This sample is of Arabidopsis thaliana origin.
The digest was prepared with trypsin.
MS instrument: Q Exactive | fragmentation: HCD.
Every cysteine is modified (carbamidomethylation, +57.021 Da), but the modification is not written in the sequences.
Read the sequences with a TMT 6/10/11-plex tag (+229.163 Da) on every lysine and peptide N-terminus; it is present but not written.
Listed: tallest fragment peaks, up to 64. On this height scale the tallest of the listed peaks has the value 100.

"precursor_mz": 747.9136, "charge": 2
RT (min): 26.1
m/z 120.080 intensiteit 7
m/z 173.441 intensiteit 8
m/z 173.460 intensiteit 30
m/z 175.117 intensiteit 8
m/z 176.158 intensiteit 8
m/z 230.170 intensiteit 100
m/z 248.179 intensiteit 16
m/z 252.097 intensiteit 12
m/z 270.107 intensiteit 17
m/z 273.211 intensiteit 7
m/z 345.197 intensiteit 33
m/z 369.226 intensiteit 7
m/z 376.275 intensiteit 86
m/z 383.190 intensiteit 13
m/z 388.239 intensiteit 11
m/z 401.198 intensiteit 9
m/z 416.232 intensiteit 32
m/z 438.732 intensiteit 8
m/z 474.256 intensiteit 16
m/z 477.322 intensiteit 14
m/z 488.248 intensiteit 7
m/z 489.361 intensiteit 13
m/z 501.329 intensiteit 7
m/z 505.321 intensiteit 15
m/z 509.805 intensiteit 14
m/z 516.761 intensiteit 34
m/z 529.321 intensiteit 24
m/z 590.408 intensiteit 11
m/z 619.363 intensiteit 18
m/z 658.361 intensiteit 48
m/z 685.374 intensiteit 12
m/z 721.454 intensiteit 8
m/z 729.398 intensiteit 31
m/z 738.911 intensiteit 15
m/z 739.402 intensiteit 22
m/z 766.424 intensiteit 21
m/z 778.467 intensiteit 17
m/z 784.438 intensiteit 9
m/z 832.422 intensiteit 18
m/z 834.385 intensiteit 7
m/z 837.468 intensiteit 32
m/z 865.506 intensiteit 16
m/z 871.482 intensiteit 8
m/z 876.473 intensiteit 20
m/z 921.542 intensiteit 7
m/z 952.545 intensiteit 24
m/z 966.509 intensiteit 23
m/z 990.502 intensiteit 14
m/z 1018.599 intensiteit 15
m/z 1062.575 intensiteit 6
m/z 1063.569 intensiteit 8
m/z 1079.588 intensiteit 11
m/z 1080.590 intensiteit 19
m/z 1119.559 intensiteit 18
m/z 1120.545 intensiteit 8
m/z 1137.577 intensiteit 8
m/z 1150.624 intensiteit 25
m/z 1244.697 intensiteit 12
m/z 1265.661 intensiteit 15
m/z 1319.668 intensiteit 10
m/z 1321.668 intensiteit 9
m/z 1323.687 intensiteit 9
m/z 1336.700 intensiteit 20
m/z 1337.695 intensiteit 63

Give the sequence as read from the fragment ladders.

The neutral mass of the precursor (m/z 747.9136, 2+) is 1493.813 Da.

y series, reading in from the C-terminus, initial value water plus a proton (19.018):
y1 376.275: +357.257 = K(+229.16)
y2 505.321: +129.046 = E
y3 619.363: +114.042 = N
y4 766.424: +147.061 = F
y5 837.468: +71.044 = A
y6 966.509: +129.041 = E
y7 1079.588: +113.079 = L/I
y8 1150.624: +71.036 = A
From: last y ion; to: whole peptide (MH+); difference: 344.20 = D with the terminal +229.16

b series, N-terminal end first, starting from the mass of a proton (1.007):
b1 345.197: +344.190 = D with the terminal +229.16
b2 416.232: +71.035 = A
b3 529.321: +113.089 = L/I
b4 658.361: +129.040 = E
b5 729.398: +71.037 = A
b6 876.473: +147.075 = F
b7 990.502: +114.029 = N
b8 1119.559: +129.057 = E
The gap from the last b ion to the whole peptide (MH+, less water) is 357.25, which corresponds to K(+229.16)

Match: DALEAFNEK, calculated mass 1493.813 Da. Caveat: nothing in these steps tells L from I.

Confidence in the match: firm, 99%
Matched peaks:
Imm-F 120.080
whole tag 230.170
b1 345.197
y1 376.275
a2 388.239
b2 416.232
a3 501.329
y2 505.321
b3 529.321
y3 619.363
b4 658.361
b5 729.398
prec-H2O^2 738.911
prec-NH3^2 739.402
y4 766.424
y5 837.468
b6 876.473
y6 966.509
b7 990.502
y7-NH3 1062.575
y7 1079.588
b8 1119.559
y8 1150.624